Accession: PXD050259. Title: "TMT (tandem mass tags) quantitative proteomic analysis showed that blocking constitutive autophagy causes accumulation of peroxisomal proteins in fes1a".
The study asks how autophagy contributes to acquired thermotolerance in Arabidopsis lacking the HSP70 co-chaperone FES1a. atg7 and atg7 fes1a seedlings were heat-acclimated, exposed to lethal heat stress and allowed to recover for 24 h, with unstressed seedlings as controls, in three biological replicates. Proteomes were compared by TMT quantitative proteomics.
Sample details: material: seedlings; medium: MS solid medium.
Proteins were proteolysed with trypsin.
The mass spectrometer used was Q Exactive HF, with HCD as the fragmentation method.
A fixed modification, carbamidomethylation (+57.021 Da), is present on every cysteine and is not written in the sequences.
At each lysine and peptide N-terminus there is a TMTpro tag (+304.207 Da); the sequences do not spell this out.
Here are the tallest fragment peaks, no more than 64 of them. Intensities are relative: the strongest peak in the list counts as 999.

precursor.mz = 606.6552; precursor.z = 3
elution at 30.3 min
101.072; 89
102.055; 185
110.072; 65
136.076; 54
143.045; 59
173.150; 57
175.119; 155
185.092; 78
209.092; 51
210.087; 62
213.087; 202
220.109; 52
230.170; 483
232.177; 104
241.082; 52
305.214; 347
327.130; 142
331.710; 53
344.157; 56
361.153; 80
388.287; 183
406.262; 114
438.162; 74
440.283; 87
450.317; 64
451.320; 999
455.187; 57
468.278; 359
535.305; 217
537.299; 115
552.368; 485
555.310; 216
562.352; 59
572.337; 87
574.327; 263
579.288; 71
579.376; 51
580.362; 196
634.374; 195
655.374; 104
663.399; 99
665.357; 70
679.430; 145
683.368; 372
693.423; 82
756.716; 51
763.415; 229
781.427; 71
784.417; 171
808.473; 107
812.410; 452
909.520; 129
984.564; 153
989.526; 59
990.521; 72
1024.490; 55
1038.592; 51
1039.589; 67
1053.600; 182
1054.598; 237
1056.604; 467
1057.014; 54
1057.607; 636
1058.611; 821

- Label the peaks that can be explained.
  - 101.072: immonium Q
- 102.055: immonium E
- 136.076: immonium Y
- 305.214: cleaved tag
- 327.130: int(PDN)
- 331.710: y3-H2O++
- 344.157: int(NQT)
- 440.283: a1
- 451.320: y1
- 455.187: int(PDNQ)
- 468.278: b1
- 537.299: b2-H2O
- 552.368: y2
- 555.310: b2
- 655.374: a3
- 663.399: y3-NH3
- 665.357: b3-H2O
- 683.368: b3
- 784.417: a4
- 812.410: b4
- 989.526: y6-NH3
- 1024.490: b6

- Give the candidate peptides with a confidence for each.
  YSQEPDNQTK
Match probability: 99%